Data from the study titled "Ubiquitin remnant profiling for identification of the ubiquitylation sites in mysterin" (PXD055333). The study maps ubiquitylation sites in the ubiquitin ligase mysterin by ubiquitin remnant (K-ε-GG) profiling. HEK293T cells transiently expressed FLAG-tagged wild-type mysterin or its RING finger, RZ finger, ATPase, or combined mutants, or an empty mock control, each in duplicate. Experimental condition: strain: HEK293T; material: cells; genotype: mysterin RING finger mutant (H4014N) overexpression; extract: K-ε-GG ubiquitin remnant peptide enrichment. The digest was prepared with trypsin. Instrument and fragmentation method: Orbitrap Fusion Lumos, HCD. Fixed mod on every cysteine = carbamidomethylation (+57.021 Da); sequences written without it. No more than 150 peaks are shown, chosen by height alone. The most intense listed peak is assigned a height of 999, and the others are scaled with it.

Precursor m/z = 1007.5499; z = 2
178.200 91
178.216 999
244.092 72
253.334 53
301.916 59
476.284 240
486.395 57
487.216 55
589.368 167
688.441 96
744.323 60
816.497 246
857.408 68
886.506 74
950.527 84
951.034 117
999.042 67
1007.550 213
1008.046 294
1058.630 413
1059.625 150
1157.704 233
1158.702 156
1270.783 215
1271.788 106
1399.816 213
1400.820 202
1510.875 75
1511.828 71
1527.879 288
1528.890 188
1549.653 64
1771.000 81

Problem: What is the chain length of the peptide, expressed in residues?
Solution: Residue count: 17.

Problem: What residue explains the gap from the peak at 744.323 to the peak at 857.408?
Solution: Delta = 113.085; match: leucine or isoleucine (L/I) (residue mass 113.084).

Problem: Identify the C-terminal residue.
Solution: Arginine, i.e. R.

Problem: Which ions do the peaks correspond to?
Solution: b2 at 244.092 | y4 at 476.284 | b5 at 487.216 | y5 at 589.368 | y6 at 688.441 | b7 at 744.323 | y7 at 816.497 | b8 at 857.408 | p-17(2+) at 999.042 | p(2+) at 1007.550 | p(2+) 13C at 1008.046 | y8 at 1058.630 | y8 13C at 1059.625 | y9 at 1157.704 | y9 13C at 1158.702 | y10 at 1270.783 | y10 13C at 1271.788 | y11 at 1399.816 | y11 13C at 1400.820 | y12-17 at 1510.875 | y12 at 1527.879 | y12 13C at 1528.890 | y15 at 1771.000

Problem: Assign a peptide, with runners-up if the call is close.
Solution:
1. DQSGVQELVK(+114.04)QVLSTLR: 99%

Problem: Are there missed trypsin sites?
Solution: No.